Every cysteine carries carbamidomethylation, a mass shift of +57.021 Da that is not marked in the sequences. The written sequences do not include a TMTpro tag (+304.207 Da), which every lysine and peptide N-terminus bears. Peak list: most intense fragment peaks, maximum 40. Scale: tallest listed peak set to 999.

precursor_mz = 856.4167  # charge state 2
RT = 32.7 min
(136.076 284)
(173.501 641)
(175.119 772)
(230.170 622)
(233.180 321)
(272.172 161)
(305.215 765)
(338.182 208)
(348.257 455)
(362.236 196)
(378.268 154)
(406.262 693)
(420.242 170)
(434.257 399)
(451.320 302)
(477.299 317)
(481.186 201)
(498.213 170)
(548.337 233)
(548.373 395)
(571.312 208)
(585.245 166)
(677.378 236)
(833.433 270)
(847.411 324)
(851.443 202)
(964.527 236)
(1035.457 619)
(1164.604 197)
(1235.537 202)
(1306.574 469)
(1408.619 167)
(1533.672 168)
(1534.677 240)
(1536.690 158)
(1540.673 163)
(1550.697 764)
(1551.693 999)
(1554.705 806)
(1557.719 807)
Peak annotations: 175.119 y1+ +R | 338.182 y2+ +Y | 498.213 y3+ +C | 585.245 y4+ +S | 1035.457 y8+ | 1235.537 y10+ +AE | 1306.574 y11+ +A | 406.262 b1+ +T | 477.299 b2+ +A | 548.337 b3+ +A | 677.378 b4+ +E | 851.443 b6+ +SS | 964.527 b7+ +L | 481.186 y3-NH3+ | 833.433 b6-H2O+ | 378.268 a1+ | 847.411 precursor-H2O++ | 136.076 Imm-Y | 305.215 cleaved tag
Candidates, best first:
1) TAAESSLYSCYR | very high
Mods: only the fixed ones; Elemental formula: C67[13C]7H115N17[15N]2O25S; Error: -1.1 ppm; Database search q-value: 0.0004; Taxon: Rattus norvegicus; Order not fixed by the main ion series: none

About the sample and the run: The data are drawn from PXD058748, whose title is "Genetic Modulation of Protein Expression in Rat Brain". The biological material was derived from Rattus norvegicus. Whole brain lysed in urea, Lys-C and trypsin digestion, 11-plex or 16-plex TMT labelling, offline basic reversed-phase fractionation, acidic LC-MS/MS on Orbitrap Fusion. Sample details: material: whole brain. Proteins were proteolysed with trypsin. The peptide ions were fragmented by HCD; the mass spectrometer was Orbitrap Fusion.